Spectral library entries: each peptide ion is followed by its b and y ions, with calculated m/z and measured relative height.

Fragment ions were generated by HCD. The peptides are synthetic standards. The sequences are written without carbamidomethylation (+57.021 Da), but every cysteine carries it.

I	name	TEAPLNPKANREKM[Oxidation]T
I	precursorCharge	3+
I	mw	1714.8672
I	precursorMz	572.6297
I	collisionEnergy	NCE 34
Peak m/z|rel. int.|ion
120.066|10|y1
231.098|1000|b2
267.101|43|y2
302.135|112|b3
395.196|24|y3
399.187|3|b4
461.753|4|b9++
497.261|35|y8++
512.271|7|b5
524.238|6|y4
545.787|212|y9++
602.809|193|y10++
659.351|77|y11++
680.340|8|y5
707.877|498|y12++
725.394|5|b13++
743.396|471|y13++
794.383|33|y6
798.912|25|b14++
807.917|48|y14++
865.420|79|y7
922.499|4|b9
993.515|22|y8
1090.567|219|y9
1204.610|38|y10
1317.694|18|y11
END

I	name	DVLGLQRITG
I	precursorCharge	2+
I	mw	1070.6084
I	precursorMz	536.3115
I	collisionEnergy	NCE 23
Peak m/z|rel. int.|ion
177.087|301|y2
215.103|424|b2
290.171|35|y3
328.187|238|b3
385.208|131|b4
391.730|209|b7++
429.264|1000|y8++
446.272|103|y4
448.272|175|b8++
478.798|13|y9++
498.292|177|b5
498.795|396|b9++
574.331|332|y5
626.351|28|b6
687.415|191|y6
744.436|892|y7
782.452|94|b7
857.520|353|y8
895.536|245|b8
END

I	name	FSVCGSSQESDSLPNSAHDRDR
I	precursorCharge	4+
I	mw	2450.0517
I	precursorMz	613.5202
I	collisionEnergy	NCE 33
Peak m/z|rel. int.|ion
175.119|172|y1
235.108|80|b2
286.139|15|y7+++
334.176|17|b3
356.504|73|y9+++
428.705|32|y7++
446.247|59|y3
485.726|71|y8++
494.207|58|b4
534.253|1000|y9++
551.228|17|b5
590.794|119|y10++
634.311|496|y11++
638.260|28|b6
691.824|303|y12++
725.292|26|b7
735.340|592|y13++
799.861|249|y14++
853.351|42|b8
863.891|28|y15++
979.433|27|y18++
END

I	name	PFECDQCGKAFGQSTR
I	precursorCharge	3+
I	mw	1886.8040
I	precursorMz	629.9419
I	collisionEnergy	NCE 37
Peak m/z|rel. int.|ion
175.119|120|y1
245.128|236|b2
276.167|51|y2
363.199|124|y3
374.171|105|b3
491.257|68|y4
534.202|23|b4
548.279|497|y5
556.269|78|y10++
620.299|71|y11++
649.229|81|b5
677.812|83|y12++
695.347|657|y6
757.827|248|y13++
766.384|1000|y7
777.287|15|b6
822.349|186|y14++
894.479|133|y8
895.883|200|y15++
951.501|449|y9
1111.531|392|y10
1239.590|73|y11
1354.617|98|y12
1514.647|15|y13
END

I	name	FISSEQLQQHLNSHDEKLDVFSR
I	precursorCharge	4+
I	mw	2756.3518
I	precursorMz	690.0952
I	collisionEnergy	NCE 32
Peak m/z|rel. int.|ion
175.119|208|y1
261.160|357|b2
348.192|71|b3
409.219|63|y3
497.272|79|y8++
508.288|244|y4
623.315|343|y5
666.831|76|y11++
689.352|96|y17+++
713.360|45|b12++
723.852|222|y12++
732.038|107|y18+++
736.399|174|y6
775.052|133|y19+++
780.394|180|y13++
804.063|226|y20+++
805.409|78|b7
833.074|1000|y21+++
848.924|354|y14++
912.953|132|y15++
976.982|198|y16++
993.536|146|y8
1033.524|175|y17++
1097.554|115|y18++
1108.563|81|y9
1446.697|75|y12
END